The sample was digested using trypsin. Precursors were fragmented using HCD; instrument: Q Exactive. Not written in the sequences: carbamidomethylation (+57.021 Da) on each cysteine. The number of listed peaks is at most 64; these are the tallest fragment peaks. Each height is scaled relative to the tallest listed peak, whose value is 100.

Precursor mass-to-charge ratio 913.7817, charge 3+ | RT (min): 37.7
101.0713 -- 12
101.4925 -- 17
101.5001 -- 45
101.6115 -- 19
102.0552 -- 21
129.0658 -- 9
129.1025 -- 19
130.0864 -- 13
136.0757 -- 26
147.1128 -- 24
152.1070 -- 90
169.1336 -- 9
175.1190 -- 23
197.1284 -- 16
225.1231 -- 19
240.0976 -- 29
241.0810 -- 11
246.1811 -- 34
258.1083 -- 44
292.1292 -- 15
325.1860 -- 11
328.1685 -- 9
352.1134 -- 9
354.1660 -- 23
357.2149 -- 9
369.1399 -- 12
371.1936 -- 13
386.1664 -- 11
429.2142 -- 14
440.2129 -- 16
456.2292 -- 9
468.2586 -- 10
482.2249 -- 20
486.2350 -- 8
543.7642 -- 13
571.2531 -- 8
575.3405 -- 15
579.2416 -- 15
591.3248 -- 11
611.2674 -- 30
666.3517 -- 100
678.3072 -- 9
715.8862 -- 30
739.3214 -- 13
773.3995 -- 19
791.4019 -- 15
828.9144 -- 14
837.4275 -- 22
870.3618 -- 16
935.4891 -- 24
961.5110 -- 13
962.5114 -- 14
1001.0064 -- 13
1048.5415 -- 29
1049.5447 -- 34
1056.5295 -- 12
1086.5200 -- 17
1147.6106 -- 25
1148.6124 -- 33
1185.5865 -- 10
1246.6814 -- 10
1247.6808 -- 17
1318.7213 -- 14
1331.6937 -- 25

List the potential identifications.
1) (-17.03)-QLEQEQMK(+68.03)QDVPSFRPGDTVEVK, firm

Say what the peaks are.
mz,ion
147.11,y1
246.18,y2
575.34,y5
1147.61,y10
1331.69,y12
666.35,y12^2
715.89,y13^2
773.40,y14^2
837.43,y15^2
935.49,y16^2
1001.01,y17^2
225.12,b2
354.17,b3
482.22,b4
611.27,b5
739.32,b6
870.36,b7
129.10,y1-H2O
130.09,y1-NH3
357.21,y3-H2O
828.91,y15-NH3^2
1056.53,y18-NH3^2
197.13,a2
371.19,internal LEQ
386.17,internal QEQ
440.21,internal K(+68.03)QD
456.23,internal QMK(+68.03)
571.25,internal MK(+68.03)QD
101.07,imm(Q)
102.06,imm(E)
1148.61,y10 M+1

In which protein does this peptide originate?
Large ribosomal subunit protein bL19 (rplS, P0A7K8), residues 7 to 29.

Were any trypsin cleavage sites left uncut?
No missed sites.